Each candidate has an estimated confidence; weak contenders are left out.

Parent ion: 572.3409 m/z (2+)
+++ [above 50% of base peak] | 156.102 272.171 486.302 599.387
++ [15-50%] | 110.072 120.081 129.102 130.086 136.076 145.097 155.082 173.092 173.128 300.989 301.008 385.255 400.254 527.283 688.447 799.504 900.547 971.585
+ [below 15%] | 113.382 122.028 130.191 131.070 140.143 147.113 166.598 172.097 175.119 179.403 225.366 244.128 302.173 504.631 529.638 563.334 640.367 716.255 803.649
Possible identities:
  ATATK[+72.0211]ITIPR, 0.90
Modifications: lactylation on K5; Molecular formula: C50H90N14O16; Explained intensity: 56%
What each peak is: {"175.119": "y1", "272.171": "y2", "385.255": "y3", "486.302": "y4", "599.387": "y5", "799.504": "y6", "400.254": "y6^2", "900.547": "y7", "971.585": "y8", "173.092": "b2", "244.128": "b3", "155.082": "b2-H2O", "527.283": "b5-H2O", "640.367": "b6-H2O", "145.097": "a2", "563.334": "p-H2O^2", "302.173": "int(TK[+72.0211])"}

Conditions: Sample origin: Frankliniella sp. BIOUG14947-G11. Conditions of this sample: material: whole insect; extract: anti-lactyllysine immunoaffinity enrichment. Enzymatic digestion was performed using trypsin. Instrument and fragmentation method: Q Exactive HF, HCD.